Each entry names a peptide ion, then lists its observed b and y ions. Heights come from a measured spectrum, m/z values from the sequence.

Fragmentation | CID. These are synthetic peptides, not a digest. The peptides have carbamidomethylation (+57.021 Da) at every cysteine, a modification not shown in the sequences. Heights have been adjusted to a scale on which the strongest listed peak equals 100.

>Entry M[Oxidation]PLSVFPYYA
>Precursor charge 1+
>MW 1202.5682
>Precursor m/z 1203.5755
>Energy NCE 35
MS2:
(358.180,4%) <b3>
(445.212,7%) <b4>
(513.234,44%) <y4>
(544.280,24%) <b5>
(660.303,74%) <y5>
(691.348,100%) <b6>
(759.371,3%) <y6>
(788.401,5%) <b7>
(846.403,7%) <y7>
(951.464,12%) <b8>
(959.487,4%) <y8>
(1056.540,2%) <y9>
(1114.528,82%) <b9>

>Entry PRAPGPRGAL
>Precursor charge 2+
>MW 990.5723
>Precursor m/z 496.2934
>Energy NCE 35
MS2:
(203.139,5%) <y2>
(240.140,1%) <b5(2+)>
(254.161,59%) <b2>
(257.161,1%) <y5(2+)>
(260.160,1%) <y3>
(288.666,2%) <b6(2+)>
(325.198,19%) <b3>
(334.198,8%) <y7(2+)>
(366.717,51%) <b7(2+)>
(395.228,33%) <b8(2+)>
(416.262,21%) <y4>
(422.251,20%) <b4>
(430.746,58%) <b9(2+)>
(447.767,19%) <y9(2+)>
(479.272,39%) <b5>
(513.314,3%) <y5>
(570.336,7%) <y6>
(576.325,3%) <b6>
(667.389,85%) <y7>
(732.426,2%) <b7>
(738.426,100%) <y8>
(789.448,4%) <b8>
(860.485,4%) <b9>
(894.527,1%) <y9>

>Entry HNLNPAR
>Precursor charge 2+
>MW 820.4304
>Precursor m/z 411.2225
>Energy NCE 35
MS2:
(175.119,11%) <y1>
(229.130,1%) <y4(2+)>
(240.122,1%) <b4(2+)>
(246.156,1%) <y2>
(252.109,47%) <b2>
(285.672,1%) <y5(2+)>
(288.648,2%) <b5(2+)>
(324.167,1%) <b6(2+)>
(342.693,1%) <y6(2+)>
(343.209,17%) <y3>
(365.193,8%) <b3>
(457.252,26%) <y4>
(479.236,13%) <b4>
(570.336,94%) <y5>
(576.289,1%) <b5>
(647.326,10%) <b6>
(684.379,100%) <y6>

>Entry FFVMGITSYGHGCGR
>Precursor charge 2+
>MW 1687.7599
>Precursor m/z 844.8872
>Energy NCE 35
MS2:
(295.144,14%) <b2>
(392.171,4%) <y3>
(394.213,10%) <b3>
(447.188,2%) <y8(2+)>
(449.193,19%) <y4>
(497.712,5%) <y9(2+)>
(525.253,2%) <b4>
(554.254,8%) <y10(2+)>
(582.274,15%) <b5>
(582.764,15%) <y11(2+)>
(586.251,19%) <y5>
(620.795,1%) <b11(2+)>
(643.273,41%) <y6>
(648.285,29%) <y12(2+)>
(649.305,2%) <b12(2+)>
(695.359,16%) <b6>
(697.819,42%) <y13(2+)>
(729.321,4%) <b13(2+)>
(771.353,11%) <y14(2+)>
(796.406,8%) <b7>
(806.336,28%) <y7>
(883.438,2%) <b8>
(893.368,43%) <y8>
(994.416,100%) <y9>
(1046.502,3%) <b9>
(1103.523,3%) <b10>
(1107.500,19%) <y10>
(1164.521,49%) <y11>
(1240.582,18%) <b11>
(1295.562,27%) <y12>
(1297.603,4%) <b12>
(1394.630,5%) <y13>
(1457.634,4%) <b13>
(1514.656,2%) <b14>
(1541.699,2%) <y14>

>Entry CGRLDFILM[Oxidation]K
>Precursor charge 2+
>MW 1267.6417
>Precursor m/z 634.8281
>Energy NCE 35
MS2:
(218.059,7%) <b2>
(294.148,21%) <y2>
(334.196,5%) <y5(2+)>
(374.160,13%) <b3>
(375.174,15%) <b6(2+)>
(407.232,33%) <y3>
(431.716,7%) <b7(2+)>
(448.252,6%) <y7(2+)>
(487.245,53%) <b4>
(488.258,100%) <b8(2+)>
(520.316,20%) <y4>
(526.302,13%) <y8(2+)>
(554.813,11%) <y9(2+)>
(561.775,33%) <b9(2+)>
(667.385,51%) <y5>
(749.340,23%) <b6>
(782.412,8%) <y6>
(862.424,65%) <b7>
(895.496,9%) <y7>
(975.508,70%) <b8>
(1051.597,10%) <y8>
(1108.618,1%) <y9>
(1122.543,56%) <b9>

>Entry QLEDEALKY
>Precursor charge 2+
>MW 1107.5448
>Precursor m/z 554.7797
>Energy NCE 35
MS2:
(182.081,34%) <y1>
(242.150,13%) <b2>
(310.176,100%) <y2>
(312.174,1%) <y5(2+)>
(369.687,1%) <y6(2+)>
(371.193,4%) <b3>
(423.260,27%) <y3>
(434.208,5%) <y7(2+)>
(464.243,14%) <b8(2+)>
(486.219,3%) <b4>
(490.750,1%) <y8(2+)>
(494.297,33%) <y4>
(615.262,2%) <b5>
(623.340,19%) <y5>
(686.299,6%) <b6>
(738.367,29%) <y6>
(799.383,44%) <b7>
(867.409,37%) <y7>
(927.478,13%) <b8>
(980.494,1%) <y8>

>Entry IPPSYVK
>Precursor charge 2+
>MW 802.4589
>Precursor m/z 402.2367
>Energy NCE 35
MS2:
(147.113,1%) <y1>
(211.144,27%) <b2>
(246.181,1%) <y2>
(297.168,6%) <y5(2+)>
(308.197,1%) <b3>
(345.695,93%) <y6(2+)>
(409.245,1%) <y3>
(496.277,1%) <y4>
(558.292,5%) <b5>
(593.329,100%) <y5>
(657.361,1%) <b6>
(690.382,17%) <y6>